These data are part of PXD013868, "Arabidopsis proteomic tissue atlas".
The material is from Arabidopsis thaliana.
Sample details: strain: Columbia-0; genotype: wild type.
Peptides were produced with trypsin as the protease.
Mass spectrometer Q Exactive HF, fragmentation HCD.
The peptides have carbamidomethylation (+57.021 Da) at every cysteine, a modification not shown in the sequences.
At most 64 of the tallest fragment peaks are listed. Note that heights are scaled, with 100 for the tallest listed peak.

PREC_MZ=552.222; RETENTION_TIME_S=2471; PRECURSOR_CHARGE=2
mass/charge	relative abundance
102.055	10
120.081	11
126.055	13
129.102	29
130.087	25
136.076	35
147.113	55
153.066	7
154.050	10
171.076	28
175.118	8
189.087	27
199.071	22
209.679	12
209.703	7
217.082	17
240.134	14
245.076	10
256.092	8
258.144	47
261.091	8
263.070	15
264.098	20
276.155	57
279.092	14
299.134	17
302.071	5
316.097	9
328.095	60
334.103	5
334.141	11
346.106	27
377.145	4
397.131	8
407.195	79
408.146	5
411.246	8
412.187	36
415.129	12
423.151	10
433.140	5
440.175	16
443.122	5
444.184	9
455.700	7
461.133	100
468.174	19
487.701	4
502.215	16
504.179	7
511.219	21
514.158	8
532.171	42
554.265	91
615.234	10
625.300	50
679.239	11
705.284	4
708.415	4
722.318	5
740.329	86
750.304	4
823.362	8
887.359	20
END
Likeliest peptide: ESM[+15.9949]DAFMEK
How sure: 99%
PTMs: oxidation on M3 | Calculated monoisotopic mass: 1102.4311 Da | Explained intensity: 67% | Precursor neutral mass: 1102.429 Da | Order not fixed by the main ion series: none
Ion assignments:
102.055  a1
120.081  Imm-F
129.102  y1-H2O
130.087  y1-NH3
147.113  y1
189.087  a2
199.071  b2-H2O
217.082  b2
258.144  y2-H2O
261.091  int(ME)
263.070  int(M[+15.9949]D)
276.155  y2
334.141  int(DAF)
346.106  b3-H2O
407.195  y3
412.187  y7-CH4SO(2+)
444.184  y7(2+)
455.700  y8-CH4SO(2+)
461.133  b4-H2O
487.701  y8(2+)
532.171  b5-H2O
554.265  y4
625.300  y5
679.239  b6-H2O
722.318  y6-H2O
740.329  y6
823.362  y7-CH4SO
887.359  y7